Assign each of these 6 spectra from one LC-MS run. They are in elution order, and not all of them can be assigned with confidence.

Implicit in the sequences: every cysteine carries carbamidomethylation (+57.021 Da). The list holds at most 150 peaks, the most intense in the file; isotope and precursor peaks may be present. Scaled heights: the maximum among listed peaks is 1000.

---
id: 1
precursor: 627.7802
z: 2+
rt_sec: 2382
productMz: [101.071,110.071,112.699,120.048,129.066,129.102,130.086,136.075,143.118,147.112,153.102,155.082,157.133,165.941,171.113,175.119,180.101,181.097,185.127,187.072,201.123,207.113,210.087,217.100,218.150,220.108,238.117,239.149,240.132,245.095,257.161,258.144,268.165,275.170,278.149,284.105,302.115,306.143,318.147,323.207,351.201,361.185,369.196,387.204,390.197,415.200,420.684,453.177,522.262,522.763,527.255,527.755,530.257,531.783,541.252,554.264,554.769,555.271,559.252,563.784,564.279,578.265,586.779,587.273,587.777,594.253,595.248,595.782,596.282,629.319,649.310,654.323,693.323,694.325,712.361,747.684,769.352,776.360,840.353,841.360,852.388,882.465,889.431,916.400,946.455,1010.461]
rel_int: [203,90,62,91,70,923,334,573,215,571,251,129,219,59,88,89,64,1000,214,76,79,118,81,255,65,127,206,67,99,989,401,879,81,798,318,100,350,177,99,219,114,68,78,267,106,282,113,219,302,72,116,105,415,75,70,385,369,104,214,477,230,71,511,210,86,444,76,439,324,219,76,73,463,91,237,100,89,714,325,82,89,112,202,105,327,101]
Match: M(ox)PGIM(diox)VGMDQK [70%]; or M(ox)PGIMVGM(diox)DQK [10%]
Localization is not certain.
Fragment annotation (first sequence): 181.097 (b2-64); 245.095 (b2); 129.102 (y1-18); 258.144 (y2-17); 275.170 (y2); 147.112 (y1); 595.782 (parent-64^2+); 257.161 (y2-18); 554.264 (y10^2+); 554.769 (y10^2+ M+1); 302.115 (b3); 130.086 (y1-17); 840.353 (y7); 596.282 (parent-64^2+ M+1); 415.200 (b4); 387.204 (a4); 217.100 (a2); 238.117 (b3-64); 101.071 (immonium Q); 351.201 (b4-64); 420.684 (y7^2+); 390.197 (y3); 555.271 (y10^2+ M+2); 1010.461 (y9); 284.105 (b3-18); 120.048 (a1); 841.360 (y7 M+1); 268.165 (internal PGI)

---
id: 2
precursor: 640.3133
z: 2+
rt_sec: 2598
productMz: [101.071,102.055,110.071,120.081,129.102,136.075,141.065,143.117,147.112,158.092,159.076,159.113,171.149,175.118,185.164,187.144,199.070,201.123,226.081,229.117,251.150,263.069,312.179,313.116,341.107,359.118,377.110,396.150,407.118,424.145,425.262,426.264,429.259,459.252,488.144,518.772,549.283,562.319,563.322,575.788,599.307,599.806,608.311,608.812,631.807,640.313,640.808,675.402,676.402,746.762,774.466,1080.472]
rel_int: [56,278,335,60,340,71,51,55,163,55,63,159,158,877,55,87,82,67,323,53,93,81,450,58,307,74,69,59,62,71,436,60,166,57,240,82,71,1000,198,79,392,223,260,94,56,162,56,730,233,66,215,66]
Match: ENDM(ox)VLHLHR [75%]
Fragment annotation: 562.319 (y4); 175.118 (y1); 675.402 (y5); 312.179 (y2); 425.262 (y3); 110.071 (immonium H); 226.081 (b2-18); 341.107 (b3-18); 102.055 (a1); 608.311 (parent-64^2+); 488.144 (b4-18); 676.402 (y5 M+1); 774.466 (y6); 563.322 (y4 M+1); 640.313 (parent^2+); 608.812 (parent-64^2+ M+1); 251.150 (internal LH); 518.772 (y8^2+); 263.069 (internal DM(ox)); 575.788 (y9^2+); 359.118 (b3); 377.110 (internal NDM(ox)); 426.264 (y3 M+1); 631.807 (parent-17^2+); 158.092 (y1-17)

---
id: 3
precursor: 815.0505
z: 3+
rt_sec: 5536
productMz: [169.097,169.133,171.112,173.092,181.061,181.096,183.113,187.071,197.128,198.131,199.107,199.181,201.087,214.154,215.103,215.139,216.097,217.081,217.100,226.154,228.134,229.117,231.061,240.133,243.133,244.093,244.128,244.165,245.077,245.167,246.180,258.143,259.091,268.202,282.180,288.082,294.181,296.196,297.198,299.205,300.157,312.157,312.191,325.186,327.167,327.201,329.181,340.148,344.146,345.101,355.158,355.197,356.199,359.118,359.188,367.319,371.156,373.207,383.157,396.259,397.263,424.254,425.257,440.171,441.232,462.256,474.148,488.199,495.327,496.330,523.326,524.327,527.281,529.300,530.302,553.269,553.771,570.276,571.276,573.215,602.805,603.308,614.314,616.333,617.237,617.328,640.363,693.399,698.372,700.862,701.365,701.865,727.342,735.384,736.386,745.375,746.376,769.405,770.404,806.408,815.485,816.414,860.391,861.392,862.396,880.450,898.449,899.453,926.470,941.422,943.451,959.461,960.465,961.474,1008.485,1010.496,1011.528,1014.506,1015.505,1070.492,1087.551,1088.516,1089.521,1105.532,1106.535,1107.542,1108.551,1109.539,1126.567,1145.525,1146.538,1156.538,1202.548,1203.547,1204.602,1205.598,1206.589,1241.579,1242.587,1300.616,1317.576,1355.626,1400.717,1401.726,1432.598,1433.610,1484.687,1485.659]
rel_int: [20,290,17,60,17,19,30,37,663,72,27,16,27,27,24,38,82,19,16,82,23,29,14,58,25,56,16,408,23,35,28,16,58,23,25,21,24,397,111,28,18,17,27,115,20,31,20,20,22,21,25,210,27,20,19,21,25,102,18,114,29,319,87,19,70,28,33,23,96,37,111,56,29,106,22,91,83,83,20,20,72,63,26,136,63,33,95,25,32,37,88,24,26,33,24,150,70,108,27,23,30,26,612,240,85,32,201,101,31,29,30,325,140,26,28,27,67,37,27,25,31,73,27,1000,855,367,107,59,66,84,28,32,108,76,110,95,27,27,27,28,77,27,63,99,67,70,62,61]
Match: AEKPTIEEIDDGGEVDESGVEPK [75%]
Fragment annotation: 860.391 (y8); 244.165 (y2); 959.461 (y9); 861.392 (y8 M+1); 355.197 (y3-18); 898.449 (b8); 745.375 (y7); 960.465 (y9 M+1); 616.333 (y6); 1202.548 (y12); 769.405 (b7); 529.300 (y5); 373.207 (y3); 899.453 (b8 M+1); 640.363 (b6); 862.396 (y8 M+2); 1145.525 (y11); 570.276 (internal PTIEE); 226.154 (y2-18); 1317.576 (y13); 1203.547 (y12 M+1); 1088.516 (y10); 746.376 (y7 M+1); 1433.610 (y14 M+1); 441.232 (internal PTIE); 1011.528 (b9); 1432.598 (y14); 1126.567 (b10); 1484.687 (b14); 173.092 (a2); 1109.539 (b10-17); 244.093 (internal GGE); 245.167 (y2 M+1); 880.450 (b8-18); 327.201 (internal KPT); 527.281 (b5); 1146.538 (y11 M+1); 770.404 (b7 M+1); 1089.521 (y10 M+1); 312.191 (internal PTI); 201.087 (b2); 1242.587 (b11 M+1); 1241.579 (b11); 356.199 (y3-18 M+1); 1355.626 (b13); 961.474 (y9 M+2); 1070.492 (y10-18); 294.181 (internal PTI-18); 344.146 (internal IDD); 530.302 (y5 M+1); 288.082 (internal DDG); 345.101 (internal DDGG); 359.118 (internal DGGE); 571.276 (internal PTIEE M+1); 329.181 (b3); 300.157 (y6-17^2+); 312.157 (b3-17); 244.128 (internal SGV)

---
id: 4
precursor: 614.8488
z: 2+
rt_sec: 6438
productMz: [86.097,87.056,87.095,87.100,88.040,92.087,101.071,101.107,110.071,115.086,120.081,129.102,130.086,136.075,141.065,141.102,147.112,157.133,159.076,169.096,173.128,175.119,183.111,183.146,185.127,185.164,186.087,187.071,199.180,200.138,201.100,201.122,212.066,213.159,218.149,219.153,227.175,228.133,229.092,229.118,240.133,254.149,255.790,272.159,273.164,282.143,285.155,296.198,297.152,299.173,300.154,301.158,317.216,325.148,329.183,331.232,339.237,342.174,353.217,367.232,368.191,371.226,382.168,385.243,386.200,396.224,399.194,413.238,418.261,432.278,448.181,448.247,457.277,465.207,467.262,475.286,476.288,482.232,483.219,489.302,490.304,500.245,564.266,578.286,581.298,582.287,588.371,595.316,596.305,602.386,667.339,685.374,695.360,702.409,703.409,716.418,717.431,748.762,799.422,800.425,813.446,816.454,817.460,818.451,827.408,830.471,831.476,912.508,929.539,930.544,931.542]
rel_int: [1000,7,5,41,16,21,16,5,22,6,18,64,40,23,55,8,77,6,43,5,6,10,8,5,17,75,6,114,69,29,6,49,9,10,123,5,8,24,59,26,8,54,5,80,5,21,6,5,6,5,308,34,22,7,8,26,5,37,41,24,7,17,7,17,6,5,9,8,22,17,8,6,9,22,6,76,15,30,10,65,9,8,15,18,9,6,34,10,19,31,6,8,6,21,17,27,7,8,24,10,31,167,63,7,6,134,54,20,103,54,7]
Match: ADLVNNLGTIAK [75%]; or ADLINNLGTVAK [15%]
Fragment annotation (first sequence): 86.097 (immonium L/I); 300.154 (b3); 830.471 (y8); 218.149 (y2); 187.071 (b2); 929.539 (y9); 272.159 (a3); 147.112 (y1); 185.164 (internal LV-28); 489.302 (y5); 129.102 (y1-18); 229.092 (internal NN); 831.476 (y8 M+1); 930.544 (y9 M+1); 201.122 (y2-17); 159.076 (a2); 87.100 (immonium L/I M+1); 130.086 (y1-17); 342.174 (internal NNL); 301.158 (b3 M+1); 813.446 (y8-17); 602.386 (y6); 200.138 (y2-18); 229.118 (internal DL); 331.232 (y3); 228.133 (internal NL); 282.143 (b3-18); 912.508 (y9-17); 432.278 (y4); 385.243 (internal LGTI); 185.127 (internal IA); 88.040 (immonium D); 213.159 (internal LV); 490.304 (y5 M+1); 399.194 (internal NNLG); 87.056 (immonium N); 931.542 (y9 M+2); 386.200 (internal NLGT); 285.155 (internal NLG); 157.133 (internal IA-28); 201.100 (internal NN-28); 273.164 (a3 M+1); 219.153 (y2 M+1); 101.107 (immonium K)

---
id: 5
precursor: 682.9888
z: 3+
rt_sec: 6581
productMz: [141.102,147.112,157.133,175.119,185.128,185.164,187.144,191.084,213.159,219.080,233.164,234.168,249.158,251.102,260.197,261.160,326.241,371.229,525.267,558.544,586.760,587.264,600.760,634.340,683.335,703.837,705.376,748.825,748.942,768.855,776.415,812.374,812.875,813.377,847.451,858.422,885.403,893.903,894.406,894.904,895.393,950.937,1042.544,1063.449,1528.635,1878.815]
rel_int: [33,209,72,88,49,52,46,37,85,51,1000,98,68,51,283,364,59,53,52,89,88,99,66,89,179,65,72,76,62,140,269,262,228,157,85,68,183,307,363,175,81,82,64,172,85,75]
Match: FLYSMEGVNHAAATSGEIK + a sodium ion in place of a proton (+21.982 Da) (site open) [90%]
Fragment annotation: 233.164 (a2); 261.160 (b2); 894.406 (y17^2+ M+1); 893.903 (y17^2+); 260.197 (y2); 776.415 (y8); 812.374 (y16^2+); 812.875 (y16^2+ M+1); 147.112 (y1); 885.403 (y17-17^2+); 894.904 (y17^2+ M+2); 1063.449 (b9); 813.377 (y16^2+ M+2); 768.855 (y15^2+); 234.168 (a2 M+1); 634.340 (y6); 847.451 (y9); 950.937 (b18^2+); 748.825 (b14-18^2+); 705.376 (y7); 600.760 (b10^2+); 371.229 (y3-18); 251.102 (internal YS); 219.080 (internal SM); 191.084 (internal SM-28)

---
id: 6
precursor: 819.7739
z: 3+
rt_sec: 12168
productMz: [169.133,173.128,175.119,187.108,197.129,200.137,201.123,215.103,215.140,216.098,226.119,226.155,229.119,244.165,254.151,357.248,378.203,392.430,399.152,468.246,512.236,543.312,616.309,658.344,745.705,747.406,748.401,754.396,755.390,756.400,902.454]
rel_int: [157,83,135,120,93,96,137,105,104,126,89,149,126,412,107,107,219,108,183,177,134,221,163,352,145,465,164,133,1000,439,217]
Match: TGFISQIIGPVVDVEFPN(deam)GELPK [90%]
Calculated monoisotopic mass: 2456.2839 Da | Share of listed intensity explained: 82% | Order taken from the database: T1-I7, I8-E15, G19-E20, P22-K23
Fragment annotation: 755.390 (y7); 747.406 (b7); 756.400 (y7 M+1); 244.165 (y2); 658.344 (y6); 543.312 (y5); 378.203 (y7^2+); 902.454 (y8); 399.152 (internal PN(deam)GE); 616.309 (b6-18); 169.133 (internal PV-28); 226.155 (y2-18); 201.123 (internal IS); 512.236 (internal PN(deam)GEL); 229.119 (internal VE); 216.098 (internal SQ); 187.108 (internal VD-28); 357.248 (y3); 254.151 (internal GPV); 215.103 (internal VD); 197.129 (internal PV); 173.128 (internal IS-28)

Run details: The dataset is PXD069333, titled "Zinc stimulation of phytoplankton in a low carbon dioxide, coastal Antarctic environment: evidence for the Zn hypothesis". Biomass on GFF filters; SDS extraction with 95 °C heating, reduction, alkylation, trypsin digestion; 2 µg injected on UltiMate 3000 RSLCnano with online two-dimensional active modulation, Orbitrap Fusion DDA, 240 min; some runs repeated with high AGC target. Experimental condition: organism: marine phytoplankton community (marine metagenome); material: seawater particulate biomass on GFF filter; setting: coastal Antarctic surface ocean, shipboard incubation; treatment: iron + zinc. The digest was prepared with trypsin. Instrument of acquisition: Orbitrap Fusion.